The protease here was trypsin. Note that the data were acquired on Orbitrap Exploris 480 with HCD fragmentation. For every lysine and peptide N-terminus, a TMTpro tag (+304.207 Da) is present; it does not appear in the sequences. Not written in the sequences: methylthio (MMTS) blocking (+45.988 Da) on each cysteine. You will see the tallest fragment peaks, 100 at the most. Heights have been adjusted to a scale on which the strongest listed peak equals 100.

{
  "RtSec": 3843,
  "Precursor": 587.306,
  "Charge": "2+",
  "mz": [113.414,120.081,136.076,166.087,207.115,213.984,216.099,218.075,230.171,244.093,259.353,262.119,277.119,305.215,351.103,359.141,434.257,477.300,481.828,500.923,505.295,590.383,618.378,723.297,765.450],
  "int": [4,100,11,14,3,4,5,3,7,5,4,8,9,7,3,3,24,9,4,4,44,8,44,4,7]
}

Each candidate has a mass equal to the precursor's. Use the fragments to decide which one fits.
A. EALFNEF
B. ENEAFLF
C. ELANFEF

EALFNEF (A). Matched b and y ions by option: 5 for A, 2 for B and 3 for C.

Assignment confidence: 0.95
Peak assignments:
120.081	imm F
618.378	b3+
505.295	b2+
434.257	b1+
166.087	y1+
477.300	a2+
277.119	y2-H2O+
590.383	a3+
262.119	internal-FN
305.215	whole tag
765.450	b4+
244.093	internal-NE
216.099	internal-NE-CO